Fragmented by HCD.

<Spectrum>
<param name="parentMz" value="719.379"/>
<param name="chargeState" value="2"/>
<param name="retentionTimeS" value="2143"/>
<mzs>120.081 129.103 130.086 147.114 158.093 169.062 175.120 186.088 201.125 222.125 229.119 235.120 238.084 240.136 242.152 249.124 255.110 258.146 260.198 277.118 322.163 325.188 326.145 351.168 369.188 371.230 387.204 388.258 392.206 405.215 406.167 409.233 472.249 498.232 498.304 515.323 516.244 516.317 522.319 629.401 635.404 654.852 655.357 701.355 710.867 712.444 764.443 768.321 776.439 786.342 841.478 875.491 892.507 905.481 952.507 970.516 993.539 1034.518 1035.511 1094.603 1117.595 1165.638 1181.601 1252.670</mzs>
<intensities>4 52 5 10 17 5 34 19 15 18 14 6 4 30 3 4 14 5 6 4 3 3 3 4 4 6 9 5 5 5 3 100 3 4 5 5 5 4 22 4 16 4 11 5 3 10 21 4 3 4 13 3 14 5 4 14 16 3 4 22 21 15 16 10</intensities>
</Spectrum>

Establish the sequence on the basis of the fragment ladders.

The precursor m/z of 719.379 at charge 2+ translates to a neutral mass of 1436.743 Da.

Start at 19.018 (water plus a proton) and follow the y series from the C-terminus:
y1 175.120: +156.102 = R
y3 409.233: +234.113 = a mass that would fit A + Y, or F + S, or H + P
y4 522.319: +113.086 = L/I
y5 635.404: +113.085 = L/I
y6 764.443: +129.039 = E
y7 892.507: +128.064 = Q
y9 1094.603: +202.096 = a mass that would fit A + M, or T + T
y10 1165.638: +71.035 = A
y11 1252.670: +87.032 = S
From the final y ion to the whole peptide (MH+): 185.08 = a mass that would fit A + N, or G + Q

Sequence with mass gaps: [185.08 Da]SA[202.096 Da]QELL[234.113 Da]R. L = Leu or Ile.

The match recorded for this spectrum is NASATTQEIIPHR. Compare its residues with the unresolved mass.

The gap of 185.08 is NA, calculated 185.080.
The gap of 202.096 is TT, calculated 202.095.
The gap of 234.113 is PH, calculated 234.112.
Whole peptide: calculated 1436.737 Da, measured 1436.743.

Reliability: secure, 99%
Fragment assignments: 158.093 is a2 | 169.062 is b2-NH3 | 175.120 is y1 | 186.088 is b2 | 235.120 is internal-PH | 255.110 is b3-H2O | 326.145 is b4-H2O | 392.206 is y3-NH3 | 409.233 is y3 | 522.319 is y4 | 635.404 is y5 | 710.867 is parent-NH3²⁺ | 764.443 is y6 | 892.507 is y7 | 1094.603 is y9 | 1165.638 is y10 | 1252.670 is y11